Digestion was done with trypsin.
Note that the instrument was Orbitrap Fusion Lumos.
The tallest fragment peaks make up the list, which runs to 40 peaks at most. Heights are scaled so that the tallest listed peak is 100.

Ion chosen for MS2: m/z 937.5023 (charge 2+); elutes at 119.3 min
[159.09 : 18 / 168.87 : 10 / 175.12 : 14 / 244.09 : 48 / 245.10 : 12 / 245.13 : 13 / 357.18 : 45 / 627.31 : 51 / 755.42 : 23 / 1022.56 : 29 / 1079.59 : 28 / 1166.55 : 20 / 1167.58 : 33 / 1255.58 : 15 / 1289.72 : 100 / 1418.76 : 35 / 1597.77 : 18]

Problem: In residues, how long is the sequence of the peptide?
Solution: Its length is 17 residues.

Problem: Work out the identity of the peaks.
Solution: 175.12 is y(1), 244.09 is b(2), 357.18 is b(3), 627.31 is y(5), 755.42 is y(6), 1022.56 is y(9), 1079.59 is y(10), 1289.72 is y(12), 1418.76 is y(13)

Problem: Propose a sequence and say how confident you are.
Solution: DQLVEPLGPGLKPPEER
Match probability: 0.99

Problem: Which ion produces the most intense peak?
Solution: That's y(12) at m/z 1289.72, in other words the last 12 residues (PLGPGLKPPEER), charge 1+.

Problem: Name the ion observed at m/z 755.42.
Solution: Ion: y(6). m/z: 755.42. Corresponds to the last 6 residues (KPPEER), charge 1+.

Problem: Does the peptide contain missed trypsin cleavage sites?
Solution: Zero missed sites.